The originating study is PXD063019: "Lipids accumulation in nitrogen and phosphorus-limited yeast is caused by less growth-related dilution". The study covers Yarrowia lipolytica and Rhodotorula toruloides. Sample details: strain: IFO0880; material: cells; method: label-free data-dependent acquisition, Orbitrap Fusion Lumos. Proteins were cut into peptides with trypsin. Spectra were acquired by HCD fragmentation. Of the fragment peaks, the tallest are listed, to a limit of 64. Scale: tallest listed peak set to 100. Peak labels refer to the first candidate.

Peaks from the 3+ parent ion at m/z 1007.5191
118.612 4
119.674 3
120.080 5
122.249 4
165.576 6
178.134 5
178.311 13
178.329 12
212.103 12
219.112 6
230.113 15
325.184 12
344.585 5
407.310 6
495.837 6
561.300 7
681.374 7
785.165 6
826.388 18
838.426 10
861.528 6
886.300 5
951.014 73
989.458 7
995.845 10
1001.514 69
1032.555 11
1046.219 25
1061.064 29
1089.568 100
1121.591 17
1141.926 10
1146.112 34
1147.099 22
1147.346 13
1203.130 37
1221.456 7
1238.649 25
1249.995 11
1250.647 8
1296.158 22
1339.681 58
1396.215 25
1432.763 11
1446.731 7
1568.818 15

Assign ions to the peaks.
* 212.103 = b2-H2O
* 230.113 = b2
* 325.184 = b3-H2O
* 561.300 = y10^2+
* 681.374 = y6
* 826.388 = b8-NH3
* 951.014 = y17^2+
* 1001.514 = parent-H2O^3+
* 1032.555 = y18^2+
* 1061.064 = y19^2+
* 1089.568 = y20^2+
* 1121.591 = y10
* 1146.112 = y21^2+
* 1203.130 = y22^2+
* 1238.649 = y23^2+
* 1296.158 = y24^2+
* 1339.681 = y25^2+
* 1396.215 = y26^2+
* 1432.763 = y13
* 1446.731 = y27^2+

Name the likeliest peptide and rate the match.
QTISDANLGGYPSQRPLTPETLPQPPSR
Est. probability: 0.99

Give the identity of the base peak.
At m/z 1089.568 the ion is y20^2+, which denotes the last 20 residues (GGYPSQRPLTPETLPQPPSR), charge 2+.